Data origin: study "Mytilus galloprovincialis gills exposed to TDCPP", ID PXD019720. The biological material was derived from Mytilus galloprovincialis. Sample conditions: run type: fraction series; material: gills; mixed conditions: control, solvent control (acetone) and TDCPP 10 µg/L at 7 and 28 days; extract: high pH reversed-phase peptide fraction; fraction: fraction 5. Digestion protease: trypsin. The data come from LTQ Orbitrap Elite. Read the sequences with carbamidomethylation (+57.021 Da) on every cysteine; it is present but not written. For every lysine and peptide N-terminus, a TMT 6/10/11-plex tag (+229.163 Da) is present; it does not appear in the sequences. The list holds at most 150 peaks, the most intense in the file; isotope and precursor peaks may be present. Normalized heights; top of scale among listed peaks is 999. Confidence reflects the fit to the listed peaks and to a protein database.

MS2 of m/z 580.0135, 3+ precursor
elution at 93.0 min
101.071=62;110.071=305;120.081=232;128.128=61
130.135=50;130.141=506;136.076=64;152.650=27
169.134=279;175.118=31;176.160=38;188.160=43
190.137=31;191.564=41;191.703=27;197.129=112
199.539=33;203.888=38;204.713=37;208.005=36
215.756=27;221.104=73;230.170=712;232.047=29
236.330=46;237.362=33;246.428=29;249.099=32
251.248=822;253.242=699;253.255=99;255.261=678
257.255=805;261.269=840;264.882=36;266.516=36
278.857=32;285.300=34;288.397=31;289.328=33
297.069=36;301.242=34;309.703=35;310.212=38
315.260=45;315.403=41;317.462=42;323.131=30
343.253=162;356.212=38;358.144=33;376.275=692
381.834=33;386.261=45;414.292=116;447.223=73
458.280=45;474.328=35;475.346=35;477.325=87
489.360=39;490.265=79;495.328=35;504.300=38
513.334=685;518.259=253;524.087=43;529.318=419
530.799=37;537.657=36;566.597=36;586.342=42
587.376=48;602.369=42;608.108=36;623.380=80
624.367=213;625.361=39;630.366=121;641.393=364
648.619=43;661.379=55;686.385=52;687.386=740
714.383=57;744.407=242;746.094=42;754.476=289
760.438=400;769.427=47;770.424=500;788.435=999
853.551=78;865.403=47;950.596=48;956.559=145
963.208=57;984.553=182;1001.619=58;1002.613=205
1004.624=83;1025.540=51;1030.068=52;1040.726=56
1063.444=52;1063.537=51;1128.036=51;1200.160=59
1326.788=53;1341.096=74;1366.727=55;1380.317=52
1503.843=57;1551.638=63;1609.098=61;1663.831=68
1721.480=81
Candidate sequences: {"LADTGTPVLQHK": "very strong"}
Modifications: only the fixed ones; Calculated mass: 1737.0191 Da; Precursor mass error: -0.2 ppm; Matched intensity: 48%; Bonds covered: 11 of 11; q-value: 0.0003; Source protein: Coronin (MGAL_10B069453, A0A8B6CM73); Protein positions: 575-586; Organism: Mytilus galloprovincialis; Residues the ladder does not order: none
Peak annotations: 101.071 imm(Q), 110.071 imm(H), 128.128 reporter ion, 130.135 reporter ion, 130.141 reporter ion, 230.170 tag ion, 310.212 internal PVL, 315.260 a1, 343.253 b1, 376.275 y1, 414.292 b2, 513.334 y2, 529.318 b3, 602.369 a4, 623.380 y3-H2O, 624.367 y3-NH3, 630.366 b4, 641.393 y3, 687.386 b5, 754.476 y4, 760.438 a6, 770.424 b6-H2O, 788.435 b6, 853.551 y5, 950.596 y6, 956.559 a8, 984.553 b8